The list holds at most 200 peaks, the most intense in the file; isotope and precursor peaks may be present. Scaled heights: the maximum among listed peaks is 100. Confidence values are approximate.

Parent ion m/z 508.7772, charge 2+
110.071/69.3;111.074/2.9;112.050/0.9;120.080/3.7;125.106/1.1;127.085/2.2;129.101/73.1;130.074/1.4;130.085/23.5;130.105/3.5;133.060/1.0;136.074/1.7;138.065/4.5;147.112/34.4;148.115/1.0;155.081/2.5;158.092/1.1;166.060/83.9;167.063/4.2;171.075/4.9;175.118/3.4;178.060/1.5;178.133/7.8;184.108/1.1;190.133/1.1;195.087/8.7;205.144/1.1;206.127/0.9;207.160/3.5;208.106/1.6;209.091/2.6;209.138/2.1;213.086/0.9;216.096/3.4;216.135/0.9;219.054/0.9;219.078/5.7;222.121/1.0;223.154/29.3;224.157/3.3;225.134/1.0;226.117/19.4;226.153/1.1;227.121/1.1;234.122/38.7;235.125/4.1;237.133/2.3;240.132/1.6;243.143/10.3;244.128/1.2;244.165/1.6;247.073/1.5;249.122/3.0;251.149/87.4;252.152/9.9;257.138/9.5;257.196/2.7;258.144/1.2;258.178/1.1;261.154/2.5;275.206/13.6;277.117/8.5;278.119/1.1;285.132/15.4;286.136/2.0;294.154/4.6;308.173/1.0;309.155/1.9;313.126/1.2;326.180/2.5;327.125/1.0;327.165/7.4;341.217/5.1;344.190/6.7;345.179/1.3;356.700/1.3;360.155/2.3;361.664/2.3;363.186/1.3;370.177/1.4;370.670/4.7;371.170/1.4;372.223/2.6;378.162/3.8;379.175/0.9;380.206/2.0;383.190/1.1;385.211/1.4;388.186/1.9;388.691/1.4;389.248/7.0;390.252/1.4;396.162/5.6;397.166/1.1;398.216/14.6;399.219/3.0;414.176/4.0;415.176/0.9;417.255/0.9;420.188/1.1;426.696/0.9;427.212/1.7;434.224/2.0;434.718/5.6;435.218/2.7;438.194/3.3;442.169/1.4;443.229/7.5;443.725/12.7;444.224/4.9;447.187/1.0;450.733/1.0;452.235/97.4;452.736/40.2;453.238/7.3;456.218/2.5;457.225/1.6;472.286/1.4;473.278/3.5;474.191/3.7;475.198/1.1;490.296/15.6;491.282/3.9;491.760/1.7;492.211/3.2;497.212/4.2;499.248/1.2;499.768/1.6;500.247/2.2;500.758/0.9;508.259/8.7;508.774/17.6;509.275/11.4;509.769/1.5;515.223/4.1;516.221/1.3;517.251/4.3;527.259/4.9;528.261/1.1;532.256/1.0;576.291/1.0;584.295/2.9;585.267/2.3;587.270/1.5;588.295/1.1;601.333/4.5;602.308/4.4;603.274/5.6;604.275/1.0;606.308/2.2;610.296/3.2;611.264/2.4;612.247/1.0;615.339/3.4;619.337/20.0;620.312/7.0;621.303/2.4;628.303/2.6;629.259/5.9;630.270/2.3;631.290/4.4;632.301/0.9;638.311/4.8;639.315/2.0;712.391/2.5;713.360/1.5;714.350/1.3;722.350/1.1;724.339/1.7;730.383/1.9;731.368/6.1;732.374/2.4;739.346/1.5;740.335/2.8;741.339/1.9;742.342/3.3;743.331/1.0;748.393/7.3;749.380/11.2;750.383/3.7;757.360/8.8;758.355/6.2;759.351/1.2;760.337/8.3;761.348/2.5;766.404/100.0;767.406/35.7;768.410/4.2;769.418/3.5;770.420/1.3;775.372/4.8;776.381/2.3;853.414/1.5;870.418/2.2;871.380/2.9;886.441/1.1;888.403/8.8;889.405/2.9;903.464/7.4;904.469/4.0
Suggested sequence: IHFETNKK, high
PTMs: none
Theoretical neutral mass: 1015.5451 Da
Precursor error: -5.1 ppm
Order not fixed by the main ion series: none
Fragment matches:
- 766.404: y6
- 452.235: y7++
- 251.149: b2
- 129.101: y1-H2O
- 110.071: immonium H
- 452.736: y7++ M+1
- 767.406: y6 M+1
- 147.112: y1
- 223.154: a2
- 130.085: y1-NH3
- 619.337: y5
- 508.774: precursor++
- 490.296: y4
- 285.132: int HF
- 398.216: b3
- 275.206: y2
- 443.725: y7-NH3++
- 509.275: precursor++ M+1
- 749.380: y6-NH3
- 243.143: int NK
- 252.152: b2 M+1
- 257.138: int HF-CO
- 277.117: int FE
- 443.229: y7-H2O++
- 903.464: y7
- 453.238: y7++ M+2
- 748.393: y6-H2O
- 389.248: y3
- 344.190: int TNK
- 396.162: int HFE-H2O
- 527.259: b4
- 444.224: y7-NH3++ M+1
- 601.333: y5-H2O
- 602.308: y5-NH3
- 768.410: y6 M+2
- 515.223: int HFET
- 414.176: int HFE
- 904.469: y7 M+1
- 378.162: int FET
- 120.080: immonium F
- 750.383: y6-NH3 M+1
- 769.418: y6 M+3
- 130.105: y1-H2O M+1
- 216.096: int TN
- 742.342: b6
- 224.157: a2 M+1
- 610.296: b5-H2O
- 249.122: int FE-CO
- 399.219: b3 M+1
- 111.074: immonium H M+1
- 257.196: y2-H2O
- 372.223: y3-NH3
- 628.303: b5
- 326.180: int TNK-H2O
- 360.155: int FET-H2O
- 286.136: int HF M+1
- 380.206: b3-H2O
- 427.212: b7-NH3++
- 724.339: b6-H2O
- 499.768: precursor-H2O++
- 853.414: b7-NH3
- 472.286: y4-H2O
- 390.252: y3 M+1
- 714.350: a6
- 258.144: int HF-CO M+1
- 528.261: b4 M+1
- 278.119: int FE M+1
- 886.441: y7-NH3
- 258.178: y2-NH3
- 397.166: int HFE-H2O M+1
- 148.115: y1 M+1
- 415.176: int HFE M+1

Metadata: Enzyme: trypsin. Recorded with HCD fragmentation (instrument: Orbitrap Exploris 480).